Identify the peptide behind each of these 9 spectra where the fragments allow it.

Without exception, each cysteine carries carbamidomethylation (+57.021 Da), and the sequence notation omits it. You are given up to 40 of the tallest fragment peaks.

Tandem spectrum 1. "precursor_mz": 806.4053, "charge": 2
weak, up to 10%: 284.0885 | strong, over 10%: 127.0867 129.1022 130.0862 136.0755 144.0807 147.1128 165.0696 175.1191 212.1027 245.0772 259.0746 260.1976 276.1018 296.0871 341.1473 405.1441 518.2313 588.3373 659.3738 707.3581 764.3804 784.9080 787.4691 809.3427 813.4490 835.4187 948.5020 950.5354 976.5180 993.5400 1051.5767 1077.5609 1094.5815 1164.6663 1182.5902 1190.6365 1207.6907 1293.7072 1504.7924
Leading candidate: M[+15.9949]QELTYK[+43.0058]ANDVLK [tentative, 60%]
Precursor neutral mass: 1610.796 Da
Ion assignments:
  405.1441 b3
  1094.5815 y9
  276.1018 b2
  659.3738 y6
  147.1128 y1
  259.0746 b2-NH3
  1077.5609 y9-NH3
  129.1022 y1-H2O
  136.0755 imm(Y)
  212.1027 b2-CH4SO
  341.1473 b3-CH4SO
  518.2313 b4
  976.5180 y8-NH3
  588.3373 y5
  130.0862 y1-NH3
  1190.6365 y10-NH3
  813.4490 y7-NH3
  260.1976 y2
  993.5400 y8

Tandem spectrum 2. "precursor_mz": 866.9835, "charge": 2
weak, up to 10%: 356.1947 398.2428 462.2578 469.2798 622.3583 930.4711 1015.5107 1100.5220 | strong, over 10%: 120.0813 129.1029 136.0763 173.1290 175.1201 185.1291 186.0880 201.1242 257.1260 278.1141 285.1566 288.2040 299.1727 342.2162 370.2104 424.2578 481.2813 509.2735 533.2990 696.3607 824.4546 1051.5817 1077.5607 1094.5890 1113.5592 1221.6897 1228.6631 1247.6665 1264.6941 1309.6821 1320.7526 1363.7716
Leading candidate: LANAVGIGAVK[+43.0058]YADLSK [tentative, 50%]
Precursor neutral mass: 1731.952 Da
Ion assignments:
  1264.6941 y12
  370.2104 b4
  1094.5890 y10
  299.1727 b3
  696.3607 y6
  136.0763 imm(Y)
  1247.6665 y12-NH3
  1077.5607 y10-NH3
  186.0880 internal AN
  173.1290 internal LS-CO
  285.1566 internal NAV
  129.1029 y1-H2O
  342.2162 a4
  533.2990 y5
  1363.7716 y13
  257.1260 internal ANA
  509.2735 b6-NH3
  185.1291 b2
  201.1242 internal LS
  356.1947 internal ANAV
  469.2798 b5
  462.2578 y4
  622.3583 b7-NH3

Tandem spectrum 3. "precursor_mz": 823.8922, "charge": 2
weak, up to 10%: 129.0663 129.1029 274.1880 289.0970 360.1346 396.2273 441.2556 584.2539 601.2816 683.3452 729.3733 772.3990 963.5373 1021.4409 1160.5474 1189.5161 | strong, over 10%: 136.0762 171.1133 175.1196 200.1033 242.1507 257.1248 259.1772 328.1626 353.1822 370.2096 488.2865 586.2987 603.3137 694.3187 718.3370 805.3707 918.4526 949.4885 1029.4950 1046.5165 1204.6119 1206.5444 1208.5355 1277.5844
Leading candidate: LGAQACQLSDDS[+27.9949]VVR [good, 85%]
Monoisotopic mass: 1645.7730 Da
Bonds covered: 12 of 14
Precursor neutral mass: 1645.770 Da
Ion assignments:
  805.3707 y7
  1206.5444 y10
  1277.5844 y11
  918.4526 y8
  1046.5165 y9
  175.1196 y1
  1029.4950 y9-NH3
  171.1133 b2
  200.1033 internal AQ
  328.1626 internal GAQA
  603.3137 y5
  370.2096 b4
  718.3370 y6
  257.1248 internal GAQ
  353.1822 b4-NH3
  694.3187 y12-H2O²⁺
  242.1507 b3
  488.2865 y4
  129.0663 internal GA
  1189.5161 y10-NH3
  584.2539 b6-NH3
  360.1346 internal QAC
  274.1880 y2
  601.2816 b6
  289.0970 internal CQ

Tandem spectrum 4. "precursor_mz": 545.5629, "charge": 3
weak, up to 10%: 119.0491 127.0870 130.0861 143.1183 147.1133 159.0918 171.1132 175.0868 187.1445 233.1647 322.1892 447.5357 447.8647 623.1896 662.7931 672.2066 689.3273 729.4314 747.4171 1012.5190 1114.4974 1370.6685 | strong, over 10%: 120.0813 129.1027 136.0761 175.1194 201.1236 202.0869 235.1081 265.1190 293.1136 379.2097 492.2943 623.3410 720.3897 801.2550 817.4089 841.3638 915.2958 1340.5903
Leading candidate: YEPEEENPMLGFR with an aluminium ion in place of three protons (+23.958 Da); the site is not settled [good, 90%]
Precursor neutral mass: 1633.667 Da
Ion assignments:
  136.0761 imm(Y)
  492.2943 y4
  265.1190 a2
  379.2097 y3
  720.3897 y6
  120.0813 imm(F)
  915.2958 b7
  175.1194 y1
  817.4089 y7-NH3
  293.1136 b2
  801.2550 b6
  623.3410 y5
  672.2066 b5
  143.1183 internal LG-CO
  322.1892 y2
  623.1896 internal PE[+23.9581]EEN
  171.1132 internal LG

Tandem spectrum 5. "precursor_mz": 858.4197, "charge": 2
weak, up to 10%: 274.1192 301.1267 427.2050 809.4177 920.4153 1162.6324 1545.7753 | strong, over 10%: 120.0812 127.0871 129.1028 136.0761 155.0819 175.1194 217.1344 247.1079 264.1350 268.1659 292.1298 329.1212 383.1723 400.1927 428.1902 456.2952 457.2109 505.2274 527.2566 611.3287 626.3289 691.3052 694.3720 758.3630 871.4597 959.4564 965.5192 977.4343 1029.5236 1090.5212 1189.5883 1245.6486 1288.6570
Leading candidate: [+43.0058]-GNNVVVLGTQWGDEGK [good, 90%]
Monoisotopic mass: 1714.8275 Da
Bonds covered: 8 of 15
Protein's organism: Enterobacter cloacae
Precursor neutral mass: 1714.825 Da
Ion assignments:
  428.1902 b4
  329.1212 b3
  977.4343 y9
  1288.6570 y12
  527.2566 b5
  1189.5883 y11
  1090.5212 y10
  691.3052 y6
  400.1927 a4
  694.3720 y13²⁺
  505.2274 y5
  626.3289 b6
  129.1028 y1-H2O
  301.1267 a3
  920.4153 y8

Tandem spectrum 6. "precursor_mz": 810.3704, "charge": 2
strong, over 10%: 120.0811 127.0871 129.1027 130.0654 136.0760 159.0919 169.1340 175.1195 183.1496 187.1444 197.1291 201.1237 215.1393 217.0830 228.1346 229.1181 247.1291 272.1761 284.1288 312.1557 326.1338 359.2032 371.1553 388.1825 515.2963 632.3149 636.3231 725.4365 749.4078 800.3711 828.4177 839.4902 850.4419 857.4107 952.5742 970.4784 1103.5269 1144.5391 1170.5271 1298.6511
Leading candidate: TDK[+43.0058]EGVFHTEWLD [tentative, 40%]
Precursor neutral mass: 1618.726 Da
Ion assignments:
  159.0919 imm(W)
  120.0811 imm(F)
  1103.5269 y9
  247.1291 y2
  388.1825 b3
  1170.5271 b10-NH3
  229.1181 y2-H2O
  217.0830 b2
  371.1553 b3-NH3
  800.3711 y6

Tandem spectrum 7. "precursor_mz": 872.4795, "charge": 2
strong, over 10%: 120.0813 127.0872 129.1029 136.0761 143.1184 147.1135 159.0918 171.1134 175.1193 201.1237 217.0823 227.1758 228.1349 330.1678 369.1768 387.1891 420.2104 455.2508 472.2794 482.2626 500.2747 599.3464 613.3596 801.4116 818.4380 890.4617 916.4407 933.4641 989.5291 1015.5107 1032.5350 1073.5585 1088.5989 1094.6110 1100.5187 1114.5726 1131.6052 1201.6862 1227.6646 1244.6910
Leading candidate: GITDILVVDNLK[+43.0058]DGTK [good, 85%]
Monoisotopic mass: 1742.9414 Da
Bonds covered: 9 of 15
Precursor neutral mass: 1742.944 Da
Ion assignments:
  1032.5350 y9
  387.1891 b4
  1131.6052 y10
  500.2747 b5
  1015.5107 y9-NH3
  1114.5726 y10-NH3
  1244.6910 y11
  472.2794 a5
  143.1184 a2
  171.1134 b2
  129.1029 y1-H2O
  1227.6646 y11-NH3
  916.4407 y8-NH3
  420.2104 y4
  933.4641 y8
  330.1678 internal ITD
  369.1768 b4-H2O
  613.3596 b6
  482.2626 b5-H2O
  818.4380 y7
  147.1135 y1
  217.0823 internal TD
  228.1349 internal NL
  227.1758 internal IL
  801.4116 y7-NH3

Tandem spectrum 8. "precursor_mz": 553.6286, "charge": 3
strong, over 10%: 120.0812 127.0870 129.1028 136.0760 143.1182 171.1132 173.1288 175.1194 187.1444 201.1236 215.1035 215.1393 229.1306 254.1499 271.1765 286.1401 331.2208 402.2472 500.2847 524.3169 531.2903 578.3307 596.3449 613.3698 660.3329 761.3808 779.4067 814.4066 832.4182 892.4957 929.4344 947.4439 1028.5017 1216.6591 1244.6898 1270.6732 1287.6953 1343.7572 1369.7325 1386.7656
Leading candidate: GK[+43.0058]ITVAVDATEEQVR [good, 85%] / [+43.0058]-GKITVAVDATEEQVR [speculative, 5%]
Monoisotopic mass: 1657.8635 Da
Bonds covered: 9 of 14
Precursor neutral mass: 1657.864 Da
Ion assignments (best match):
  761.3808 y6
  660.3329 y5
  947.4439 y8
  531.2903 y4
  832.4182 y7
  175.1194 y1
  929.4344 y8-H2O
  229.1306 b2
  187.1444 internal IT-CO
  215.1393 internal IT
  613.3698 b6
  402.2472 y3
  814.4066 y7-H2O
  143.1182 internal VA-CO
  524.3169 b5-H2O
  596.3449 b6-NH3
  171.1132 internal VA
  173.1288 internal TV-CO
  201.1236 internal TV
  1028.5017 y9-H2O
  286.1401 internal AVD
  215.1035 internal VD

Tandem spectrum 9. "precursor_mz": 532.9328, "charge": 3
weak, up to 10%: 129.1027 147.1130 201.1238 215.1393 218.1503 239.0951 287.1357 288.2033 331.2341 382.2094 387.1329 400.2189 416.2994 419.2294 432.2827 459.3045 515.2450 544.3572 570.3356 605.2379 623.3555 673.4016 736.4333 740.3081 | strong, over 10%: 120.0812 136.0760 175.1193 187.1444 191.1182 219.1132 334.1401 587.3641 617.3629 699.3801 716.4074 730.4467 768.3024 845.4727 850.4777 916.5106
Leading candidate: APECFYIEQK[+43.0058]LR [good, 90%]
Monoisotopic mass: 1595.7766 Da
Bonds covered: 7 of 11
Precursor neutral mass: 1595.777 Da
Ion assignments:
  120.0812 imm(F)
  136.0760 imm(Y)
  716.4074 y5
  587.3641 y4
  768.3024 b6
  699.3801 y5-NH3
  175.1193 y1
  605.2379 b5
  288.2033 y2
  459.3045 y3
  740.3081 a6
  387.1329 internal PEC
  570.3356 y4-NH3

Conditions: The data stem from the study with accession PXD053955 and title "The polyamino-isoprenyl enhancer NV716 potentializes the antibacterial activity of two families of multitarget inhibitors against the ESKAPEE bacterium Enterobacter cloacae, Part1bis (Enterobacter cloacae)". The sample was sourced from Enterobacter cloacae. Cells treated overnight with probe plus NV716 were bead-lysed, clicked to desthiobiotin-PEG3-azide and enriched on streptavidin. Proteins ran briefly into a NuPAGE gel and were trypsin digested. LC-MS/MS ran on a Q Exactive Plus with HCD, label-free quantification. Protease used: trypsin. Measurements were performed with Q Exactive Plus as the instrument. These are deconvoluted peaks, so an ion of higher charge, the precursor included, can appear at its 1+ m/z.